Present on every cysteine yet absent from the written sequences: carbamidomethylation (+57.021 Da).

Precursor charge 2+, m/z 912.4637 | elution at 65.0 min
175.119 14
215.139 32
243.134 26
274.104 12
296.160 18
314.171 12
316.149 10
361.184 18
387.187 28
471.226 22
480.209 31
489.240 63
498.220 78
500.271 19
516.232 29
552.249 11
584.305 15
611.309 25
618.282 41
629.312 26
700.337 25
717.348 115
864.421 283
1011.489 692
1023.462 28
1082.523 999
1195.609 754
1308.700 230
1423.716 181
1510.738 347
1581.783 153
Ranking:
1. ELASDLLAFFVEQGER: almost certain
Theoretical neutral mass: 1822.9101 Da
Precursor error: +1.5 ppm
Explained intensity: 97%
Backbone bonds with an ion: 13 of 15
Protein match: Clathrin heavy chain (PPAR00522_LOCUS12783, A0A7S0V4E8)
Location: 1554-1569
Neutral mass: 1822.913 Da
Interpreted peaks: 1082.523: y(9), 1195.609: y(10), 1011.489: y(8), 1510.738: y(13), 864.421: y(7), 1308.700: y(11), 1423.716: y(12), 1581.783: y(14), 717.348: y(6), 498.220: b(5)-H2O, 489.240: y(4), 618.282: y(5), 215.139: a(2), 516.232: b(5), 387.187: internal-LASD, 243.134: b(2), 629.312: b(6), 611.309: b(6)-H2O, 471.226: y(4)-H2O, 296.160: b(3)-H2O, 361.184: y(3), 175.119: y(1), 314.171: b(3), 274.104: internal-ASD, 316.149: internal-SDL

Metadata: The sample analysed here came from Polytomella sp. SAG 198.80. Recorded for this sample: strain: SAG 198.80; material: cells; medium: HAP medium with acetate (1 gC/L); time: exponential growth phase. The protease here was trypsin. MS used: Q Exactive HF.